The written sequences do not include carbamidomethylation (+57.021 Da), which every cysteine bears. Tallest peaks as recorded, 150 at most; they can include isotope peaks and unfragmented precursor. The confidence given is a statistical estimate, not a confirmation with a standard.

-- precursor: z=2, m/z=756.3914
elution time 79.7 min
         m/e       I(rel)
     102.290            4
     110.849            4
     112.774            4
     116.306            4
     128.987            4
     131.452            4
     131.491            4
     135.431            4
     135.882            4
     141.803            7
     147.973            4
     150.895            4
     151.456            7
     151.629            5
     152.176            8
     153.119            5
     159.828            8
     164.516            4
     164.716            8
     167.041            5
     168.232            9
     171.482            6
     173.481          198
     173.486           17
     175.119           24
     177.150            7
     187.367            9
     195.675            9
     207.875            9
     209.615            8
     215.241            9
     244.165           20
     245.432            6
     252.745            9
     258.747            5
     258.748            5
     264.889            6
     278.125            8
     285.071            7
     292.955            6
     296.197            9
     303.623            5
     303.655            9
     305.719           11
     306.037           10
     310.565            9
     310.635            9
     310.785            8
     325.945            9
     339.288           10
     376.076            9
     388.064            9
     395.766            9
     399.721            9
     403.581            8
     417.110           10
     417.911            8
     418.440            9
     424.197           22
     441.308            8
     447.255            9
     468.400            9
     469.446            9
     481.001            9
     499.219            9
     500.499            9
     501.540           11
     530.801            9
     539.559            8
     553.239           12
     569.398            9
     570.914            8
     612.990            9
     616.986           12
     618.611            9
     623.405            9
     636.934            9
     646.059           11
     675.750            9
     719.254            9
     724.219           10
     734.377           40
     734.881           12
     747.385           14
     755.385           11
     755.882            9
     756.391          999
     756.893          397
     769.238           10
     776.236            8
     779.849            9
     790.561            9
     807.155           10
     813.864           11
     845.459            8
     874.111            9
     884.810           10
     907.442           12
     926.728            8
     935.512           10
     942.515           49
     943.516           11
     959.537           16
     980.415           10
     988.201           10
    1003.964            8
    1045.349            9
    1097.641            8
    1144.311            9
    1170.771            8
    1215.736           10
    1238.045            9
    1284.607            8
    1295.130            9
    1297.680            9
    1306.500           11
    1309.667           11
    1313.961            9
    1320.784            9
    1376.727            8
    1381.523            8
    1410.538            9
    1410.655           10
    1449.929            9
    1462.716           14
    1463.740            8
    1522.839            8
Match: [-17.0265]-QGPWTPTRPGYLR (prob. 0.90)
Modifications: cyclisation to pyroglutamate on the N-terminus
Calculated monoisotopic mass: 1510.7681 Da
Mass error: +0.1 ppm
Explained intensity: 56%
Backbone bonds with an ion: 4 of 12
Protein: heme oxygenase (biliverdin-producing) (CHLRE_10g423500v5, A0A2K3D9D4)
Species: Chlamydomonas reinhardtii
Peak identities:
175.119	y1
530.801	y9^2
553.239	b5
747.385	precursor-18^2
756.391	precursor^2
756.893	precursor^2 13C
845.459	y7-17
907.442	b8
942.515	y8-17
943.516	y8-17 13C
959.537	y8

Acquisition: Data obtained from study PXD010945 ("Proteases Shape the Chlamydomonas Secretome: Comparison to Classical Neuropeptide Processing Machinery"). Species sampled: Chlamydomonas reinhardtii. Recorded for this sample: material: soluble secretome of mating gametes; extract: SDS-PAGE gel slice, tryptic digest. Cleaved with trypsin. Mass spectrometer Orbitrap Fusion, fragmentation HCD.